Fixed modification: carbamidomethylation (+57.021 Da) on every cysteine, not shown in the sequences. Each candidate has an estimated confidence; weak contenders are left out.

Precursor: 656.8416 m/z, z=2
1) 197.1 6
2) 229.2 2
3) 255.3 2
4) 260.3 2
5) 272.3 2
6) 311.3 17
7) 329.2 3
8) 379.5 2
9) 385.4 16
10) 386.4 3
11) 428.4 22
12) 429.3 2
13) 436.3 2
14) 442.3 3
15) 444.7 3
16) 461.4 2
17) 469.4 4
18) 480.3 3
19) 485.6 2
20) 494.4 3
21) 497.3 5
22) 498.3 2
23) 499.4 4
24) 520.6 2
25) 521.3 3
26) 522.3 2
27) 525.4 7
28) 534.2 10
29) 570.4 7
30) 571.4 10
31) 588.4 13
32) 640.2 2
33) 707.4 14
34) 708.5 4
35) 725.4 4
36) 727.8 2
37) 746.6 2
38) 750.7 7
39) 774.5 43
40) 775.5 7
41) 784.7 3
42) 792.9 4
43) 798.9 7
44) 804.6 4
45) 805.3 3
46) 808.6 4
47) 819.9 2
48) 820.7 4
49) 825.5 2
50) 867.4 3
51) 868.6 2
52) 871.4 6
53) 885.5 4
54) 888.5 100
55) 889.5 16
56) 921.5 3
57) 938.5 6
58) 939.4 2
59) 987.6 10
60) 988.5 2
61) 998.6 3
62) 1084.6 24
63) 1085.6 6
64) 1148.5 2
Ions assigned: y2 +LK = 260.3, y4 +PA = 428.4, y5 +C = 588.4, y6 +W = 774.5, y7 +N = 888.5, y8 +V = 987.6, y8++ = 494.4, y9 +P = 1084.6, b2 +EV = 229.2, b6 = 725.4, b7 +C = 885.5, y5-H2O = 570.4, y5-NH3 = 571.4, y7-NH3 = 871.4, b5-H2O = 521.3, b6-H2O = 707.4, b7-H2O = 867.4, b10-H2O = 1148.5, y4 M+1 = 429.3, y6 M+1 = 775.5, y7 M+1 = 889.5, y8 M+1 = 988.5, y9 M+1 = 1085.6
What it could be:
1) EVPVNWCPALK	high
Modifications: only the fixed ones
Formula: C60H93N15O16S
Calculated monoisotopic mass: 1311.6645 Da
Precursor error: +3.1 ppm
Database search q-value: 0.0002
From protein: Leucine--tRNA ligase (leuS, Q6MQU3)
Protein positions: 152-162
Taxon: Bdellovibrio bacteriovorus
Precursor neutral mass: 1311.669 Da
Order not shown by the fragments: E1-V2, P8-A9, L10-K11

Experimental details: The sample: organism: Bdellovibrio bacteriovorus; material: cells; extract: sucrose gradient top fraction (soluble cytosolic proteins); method: LTQ Orbitrap Velos, CID, 120 min stepped gradient. Digestion was done with trypsin. Fragmented using CID. Expect fragment mass errors of up to 0.5 m/z.